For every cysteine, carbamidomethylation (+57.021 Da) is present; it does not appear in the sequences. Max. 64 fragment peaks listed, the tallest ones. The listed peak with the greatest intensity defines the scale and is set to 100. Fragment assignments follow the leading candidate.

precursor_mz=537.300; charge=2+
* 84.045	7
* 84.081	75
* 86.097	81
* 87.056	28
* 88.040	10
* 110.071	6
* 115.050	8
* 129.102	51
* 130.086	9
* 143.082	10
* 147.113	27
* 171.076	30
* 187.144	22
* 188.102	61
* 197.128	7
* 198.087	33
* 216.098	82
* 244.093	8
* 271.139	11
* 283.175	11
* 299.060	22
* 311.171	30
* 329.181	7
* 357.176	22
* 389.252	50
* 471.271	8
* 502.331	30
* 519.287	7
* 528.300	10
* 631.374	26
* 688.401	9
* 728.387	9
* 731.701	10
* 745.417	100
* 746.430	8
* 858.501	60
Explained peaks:
- 147.11: y(1)
- 389.25: y(2)
- 502.33: y(3)
- 631.37: y(4)
- 745.42: y(5)
- 858.50: y(6)
- 216.10: b(2)
- 329.18: b(3)
- 129.10: y(1)-18
- 130.09: y(1)-17
- 728.39: y(5)-17
- 471.27: y(7)-18^2
- 198.09: b(2)-18
- 311.17: b(3)-18
- 87.06: a(1)
- 188.10: a(2)
- 528.30: p-18^2
- 244.09: internal-NE
- 357.18: internal-INE
- 84.05: immonium E-18
- 84.08: immonium K-17
- 86.10: immonium L/I
Rank 1: NTINEIK[+114.0429]K
P(correct): 99%
Theoretical neutral mass: 1072.5877 Da
Explained intensity: 83%
Cleavages seen: 6 of 7
Protein: Lysophosphatidylcholine acyltransferase 2 (Lpcat2, Q8BYI6)
Protein positions: 197-204
Measured neutral mass: 1072.585 Da

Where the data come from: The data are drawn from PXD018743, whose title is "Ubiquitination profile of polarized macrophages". The sample comes from Mus musculus. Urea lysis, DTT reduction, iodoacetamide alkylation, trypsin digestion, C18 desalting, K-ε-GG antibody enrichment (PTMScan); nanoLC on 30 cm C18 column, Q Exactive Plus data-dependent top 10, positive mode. Experimental condition: material: macrophages; treatment: vehicle (PBS); extract: K-ε-GG ubiquitin remnant peptide enrichment. Protease: trypsin. Fragmentation technique: HCD.